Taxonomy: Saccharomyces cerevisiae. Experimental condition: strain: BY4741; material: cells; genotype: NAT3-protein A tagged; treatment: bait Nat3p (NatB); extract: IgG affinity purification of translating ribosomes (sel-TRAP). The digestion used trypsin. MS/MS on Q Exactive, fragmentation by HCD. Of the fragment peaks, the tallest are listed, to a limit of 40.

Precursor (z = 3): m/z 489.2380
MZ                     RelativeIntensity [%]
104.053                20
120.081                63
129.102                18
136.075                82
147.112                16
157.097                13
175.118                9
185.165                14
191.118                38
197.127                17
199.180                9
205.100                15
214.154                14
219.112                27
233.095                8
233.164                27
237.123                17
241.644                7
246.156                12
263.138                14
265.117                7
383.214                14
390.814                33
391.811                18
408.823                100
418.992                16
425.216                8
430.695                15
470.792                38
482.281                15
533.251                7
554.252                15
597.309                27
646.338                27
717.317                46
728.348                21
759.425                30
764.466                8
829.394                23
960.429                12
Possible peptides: {"QLYTMTMDVHAR": "99%"}
Mods: none
Matched intensity: 28%
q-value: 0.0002
Protein match: RNA cytidine acetyltransferase (KRE33, P53914)
Protein's organism: Saccharomyces cerevisiae
Precursor neutral mass: 1464.692 Da
Assignments:
136.075	imm(Y)
597.309	y5
829.394	y7
728.348	y6
104.053	imm(M)
482.281	y4
383.214	y3
214.154	a2
246.156	y2
960.429	y8
175.118	y1
241.644	y4 2+